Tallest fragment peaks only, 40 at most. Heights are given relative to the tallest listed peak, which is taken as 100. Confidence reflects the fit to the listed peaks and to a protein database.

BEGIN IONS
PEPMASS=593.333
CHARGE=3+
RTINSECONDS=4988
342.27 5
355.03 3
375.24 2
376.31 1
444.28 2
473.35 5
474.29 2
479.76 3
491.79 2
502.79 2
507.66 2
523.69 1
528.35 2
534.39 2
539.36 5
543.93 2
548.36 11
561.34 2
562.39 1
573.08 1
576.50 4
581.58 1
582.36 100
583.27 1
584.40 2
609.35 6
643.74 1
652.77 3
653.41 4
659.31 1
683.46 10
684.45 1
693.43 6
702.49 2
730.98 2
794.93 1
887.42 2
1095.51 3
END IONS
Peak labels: y2+ +PK(tmt) at 473.35; y4+ +PL at 683.46; b12+ at 1095.51; b12++ at 548.36; b12-H2O++ at 539.36; y2+ isotope at 474.29; y4+ isotope at 684.45
Ranking:
1) M(ox)HGGGPTVTAGLPLPK(tmt) (weak)

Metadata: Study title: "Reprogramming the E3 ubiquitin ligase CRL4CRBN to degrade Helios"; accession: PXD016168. In terms of species, the sample is from Homo sapiens. Conditions of this sample: run type: fraction series; strain: Jurkat; material: cells; health: T-cell acute lymphoblastic leukemia cell line; time: 4 hours; tmt channels: vehicle (DMSO) x3, ALV1 1 µM, ALV2 1 µM; fraction: 7. Proteins were cut into peptides with trypsin. Instrument: Orbitrap Fusion Lumos, CID. Fragment m/z values are accurate only to about 0.5.